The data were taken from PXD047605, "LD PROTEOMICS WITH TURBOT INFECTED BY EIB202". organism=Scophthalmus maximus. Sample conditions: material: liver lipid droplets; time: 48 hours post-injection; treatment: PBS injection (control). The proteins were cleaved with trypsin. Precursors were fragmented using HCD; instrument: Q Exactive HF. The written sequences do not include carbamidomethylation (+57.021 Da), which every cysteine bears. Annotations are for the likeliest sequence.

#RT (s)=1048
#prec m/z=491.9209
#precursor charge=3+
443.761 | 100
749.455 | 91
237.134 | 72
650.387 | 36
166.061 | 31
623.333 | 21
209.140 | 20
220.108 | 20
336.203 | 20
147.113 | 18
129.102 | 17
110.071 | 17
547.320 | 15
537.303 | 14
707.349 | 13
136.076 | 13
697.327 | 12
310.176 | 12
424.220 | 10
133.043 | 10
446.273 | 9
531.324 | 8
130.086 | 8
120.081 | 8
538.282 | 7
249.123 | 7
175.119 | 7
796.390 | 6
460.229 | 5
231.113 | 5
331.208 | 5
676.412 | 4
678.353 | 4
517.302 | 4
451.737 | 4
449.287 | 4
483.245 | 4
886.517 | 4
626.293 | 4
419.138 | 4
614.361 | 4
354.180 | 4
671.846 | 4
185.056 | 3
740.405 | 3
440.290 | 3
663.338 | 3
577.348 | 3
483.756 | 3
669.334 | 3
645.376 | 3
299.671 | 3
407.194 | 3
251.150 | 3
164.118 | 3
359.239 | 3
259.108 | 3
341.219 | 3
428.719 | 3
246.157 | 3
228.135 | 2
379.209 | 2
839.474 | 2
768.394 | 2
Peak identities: 237.134 -> b2-NH3 | 697.327 -> b7 | 531.324 -> y5 | 175.119 -> y1 | 796.390 -> b8 | 331.208 -> y3 | 678.353 -> y6 | 626.293 -> b6 | 614.361 -> y6-CH4SO | 669.334 -> a7 | 768.394 -> a8
Ranked matches:
#1 RPGEEGAVM[Oxidation]SLVGR, 90%
Mods: oxidation on M9 | Error: +0.2 ppm | Share of listed intensity explained: 17% | Cleavages seen: 6 of 13